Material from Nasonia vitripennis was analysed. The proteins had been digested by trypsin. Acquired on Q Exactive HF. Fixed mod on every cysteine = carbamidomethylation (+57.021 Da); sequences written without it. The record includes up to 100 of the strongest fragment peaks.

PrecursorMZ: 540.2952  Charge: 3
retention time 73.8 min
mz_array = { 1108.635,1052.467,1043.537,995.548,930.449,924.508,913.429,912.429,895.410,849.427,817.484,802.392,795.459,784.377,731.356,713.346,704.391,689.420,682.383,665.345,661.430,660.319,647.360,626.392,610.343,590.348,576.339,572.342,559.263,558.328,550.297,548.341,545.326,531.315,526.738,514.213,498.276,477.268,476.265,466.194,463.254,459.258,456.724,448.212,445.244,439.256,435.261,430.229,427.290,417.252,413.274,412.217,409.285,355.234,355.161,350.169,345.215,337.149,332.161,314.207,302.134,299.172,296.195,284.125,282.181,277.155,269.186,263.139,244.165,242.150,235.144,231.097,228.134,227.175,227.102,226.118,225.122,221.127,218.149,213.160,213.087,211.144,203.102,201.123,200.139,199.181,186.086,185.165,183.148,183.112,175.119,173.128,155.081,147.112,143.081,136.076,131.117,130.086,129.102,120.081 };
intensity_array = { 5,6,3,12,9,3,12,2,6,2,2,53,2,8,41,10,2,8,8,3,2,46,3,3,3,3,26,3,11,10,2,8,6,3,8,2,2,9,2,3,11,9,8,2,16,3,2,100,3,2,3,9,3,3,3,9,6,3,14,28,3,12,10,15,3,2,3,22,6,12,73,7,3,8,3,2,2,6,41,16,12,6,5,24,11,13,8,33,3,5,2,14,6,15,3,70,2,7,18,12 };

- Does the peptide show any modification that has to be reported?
  No, none.

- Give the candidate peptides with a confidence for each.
  YVSLLLQAATEPDAK (confidence 99%)

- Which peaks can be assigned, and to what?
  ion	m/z
y1-H2O	129.102
y1-NH3	130.086
imm Y	136.076
AA internal	143.081
y1	147.112
LL-CO internal	199.181
y2-H2O	200.139
y2-NH3	201.123
TE-CO internal	203.102
PD internal	213.087
y2	218.149
EP internal	227.102
LL internal	227.175
TE internal	231.097
a2	235.144
LQ internal	242.150
b2	263.139
PDA internal	284.125
SLL-H2O internal	296.195
ATE internal	302.134
SLL internal	314.207
b3-H2O	332.161
b3	350.169
LLQ internal	355.234
y4-H2O	412.217
VSLL internal	413.274
SLLL internal	427.290
y4	430.229
a4	435.261
b4-H2O	445.244
y9-H2O^2	456.724
b4	463.254
a5	548.341
b5-H2O	558.328
b5	576.339
y6	660.319
a6	661.430
b6	689.420
y7-H2O	713.346
y7	731.356
y8-H2O	784.377
y8	802.392
b7	817.484
y9-NH3	913.429
y9	930.449
y10	1043.537
Probably mixed in: IVIGQLAEIHADVLK/3 at m/z 540.32, with b2 213.160, y5 545.326, y6 682.383, y8 924.508, y9 995.548, y10 1108.635